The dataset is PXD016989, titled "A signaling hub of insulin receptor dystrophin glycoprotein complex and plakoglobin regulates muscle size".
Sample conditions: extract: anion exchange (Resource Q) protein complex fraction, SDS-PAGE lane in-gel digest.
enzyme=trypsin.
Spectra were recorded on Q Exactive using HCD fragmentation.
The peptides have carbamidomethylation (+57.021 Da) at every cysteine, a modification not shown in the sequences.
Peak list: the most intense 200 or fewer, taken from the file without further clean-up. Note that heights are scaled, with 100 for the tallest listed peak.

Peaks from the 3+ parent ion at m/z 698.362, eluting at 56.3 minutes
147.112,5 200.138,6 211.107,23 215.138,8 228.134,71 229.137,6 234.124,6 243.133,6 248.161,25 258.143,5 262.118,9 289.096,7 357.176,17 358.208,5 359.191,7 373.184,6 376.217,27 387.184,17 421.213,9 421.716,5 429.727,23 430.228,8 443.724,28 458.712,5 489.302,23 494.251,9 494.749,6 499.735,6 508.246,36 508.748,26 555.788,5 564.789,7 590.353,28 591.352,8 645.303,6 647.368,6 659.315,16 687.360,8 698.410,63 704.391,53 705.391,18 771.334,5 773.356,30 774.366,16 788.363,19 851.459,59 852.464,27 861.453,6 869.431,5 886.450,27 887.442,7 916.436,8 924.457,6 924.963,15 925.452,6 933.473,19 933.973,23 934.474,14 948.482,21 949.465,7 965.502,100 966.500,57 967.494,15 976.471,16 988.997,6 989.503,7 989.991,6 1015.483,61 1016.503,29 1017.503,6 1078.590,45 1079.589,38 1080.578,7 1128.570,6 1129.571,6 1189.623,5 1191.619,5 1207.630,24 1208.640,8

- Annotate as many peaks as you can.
  y1+ at 147.112, y2+ at 248.161, y3+ at 376.217, y4+ at 489.302, y5+ at 590.353, y6+ at 704.391, y7+ at 851.459, y8+ at 965.502, y9+ at 1078.590, y10+ at 1207.630, y15++ at 933.473, b2+ at 228.134, b3+ at 357.176, b5+ at 645.303, b6+ at 773.356, b6++ at 387.184, b7+ at 886.450, b7++ at 443.724, b8+ at 1015.483, b8++ at 508.246, b9+ at 1128.570, b9++ at 564.789, y3-H2O+ at 358.208, y3-NH3+ at 359.191, y6-NH3+ at 687.360, y8-NH3+ at 948.482, y10-H2O+ at 1189.623, y15-NH3++ at 924.963, y16-NH3++ at 988.997, b2-NH3+ at 211.107, b8-NH3++ at 499.735, b9-H2O++ at 555.788, a2+ at 200.138, int(TL) at 215.138, int(NF-CO) at 234.124, int(LE) at 243.133, int(EK) at 258.143, int(NF) at 262.118, int(CQ) at 289.096, b2+ isotope at 229.137, b8++ isotope at 508.748, y5+ isotope at 591.352, y6+ isotope at 705.391, b6+ isotope at 774.366, y7+ isotope at 852.464, y15++ isotope at 933.973, y15++ 2nd isotope at 934.474, y8+ isotope at 966.500, y16-NH3++ isotope at 989.503, y9+ isotope at 1079.589, b9+ isotope at 1129.571, y10+ isotope at 1208.640

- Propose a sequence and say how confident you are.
  VQEKCQLEINFNTLQTK
Posterior probability: 99%

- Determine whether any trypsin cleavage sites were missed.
  No cut occurred after K4, so the count is 1.